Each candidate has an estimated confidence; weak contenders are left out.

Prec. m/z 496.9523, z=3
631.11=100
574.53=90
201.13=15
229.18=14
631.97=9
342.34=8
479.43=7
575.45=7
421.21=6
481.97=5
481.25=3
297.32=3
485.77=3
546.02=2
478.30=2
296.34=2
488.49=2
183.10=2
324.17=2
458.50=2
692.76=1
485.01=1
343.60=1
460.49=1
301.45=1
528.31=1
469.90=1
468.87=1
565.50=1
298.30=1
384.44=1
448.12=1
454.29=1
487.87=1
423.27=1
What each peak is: y9++ 546.02; y10++ +G 574.53; y11++ +L 631.11; y11+++ 421.21; b2 +DL 229.18; b3 +L 342.34; a2 201.13
Call: DLLGEFTLTVKPR (prob. 0.90)
Formula: C68H113N17O20
Calculated mass: 1487.8348 Da
Precursor error: +0.2 ppm
Matched intensity: 78%
Bond coverage: 3 of 12
Neutral mass: 1487.835 Da

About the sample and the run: The study's record names Bathymodiolus thermophilus and Bathymodiolus azoricus. Recorded for this sample: material: gill tissue. enzyme=trypsin. Expect fragment mass errors of up to 0.5 m/z.